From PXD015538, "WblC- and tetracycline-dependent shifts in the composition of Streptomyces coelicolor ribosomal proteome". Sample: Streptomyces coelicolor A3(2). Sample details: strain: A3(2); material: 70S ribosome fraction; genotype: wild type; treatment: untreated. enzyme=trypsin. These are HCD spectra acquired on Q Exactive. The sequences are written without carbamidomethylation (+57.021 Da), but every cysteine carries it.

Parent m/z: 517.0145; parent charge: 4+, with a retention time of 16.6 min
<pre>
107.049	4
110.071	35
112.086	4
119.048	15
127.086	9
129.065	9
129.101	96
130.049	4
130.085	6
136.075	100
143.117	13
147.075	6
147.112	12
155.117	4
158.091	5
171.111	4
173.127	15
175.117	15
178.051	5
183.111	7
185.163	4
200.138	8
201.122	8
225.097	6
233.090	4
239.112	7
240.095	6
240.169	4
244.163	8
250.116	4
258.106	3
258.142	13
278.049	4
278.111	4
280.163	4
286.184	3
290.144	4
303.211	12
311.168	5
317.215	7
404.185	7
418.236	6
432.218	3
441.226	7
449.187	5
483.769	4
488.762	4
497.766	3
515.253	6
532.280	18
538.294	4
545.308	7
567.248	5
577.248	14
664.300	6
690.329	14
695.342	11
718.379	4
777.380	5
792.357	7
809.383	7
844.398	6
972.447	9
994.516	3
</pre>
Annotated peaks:
ion	m/z
y1	147.112
y2	303.211
y3	418.236
y4	532.280
y5	695.342
y6	809.383
y7	972.447
b2	200.138
b8++	441.226
b9	994.516
b9++	497.766
y1-H2O	129.101
y1-NH3	130.085
y2-NH3	286.184
y4-NH3	515.253
y6-NH3	792.357
b2-NH3	183.111
b3-H2O	311.168
b5-H2O	538.294
b7-NH3	777.380
b8-H2O++	432.218
b9-H2O++	488.762
internal-VT-CO	173.127
internal-VT	201.122
internal-HS	225.097
internal-TH	239.112
internal-EQ-H2O	240.095
internal-YN-CO	250.116
internal-EQ	258.106
internal-KE	258.142
internal-YN	278.111
imm H	110.071
imm R-NH3	112.086
imm Y	136.075
Interpretation: AKEQVTHSLVYNYNDRK (confidence 99%)
Molecular formula: C90H141N27O29 | Theoretical neutral mass: 2064.0389 Da | Intensity explained: 69% | Bond coverage: 10 of 16 | Organism: Streptomyces coelicolor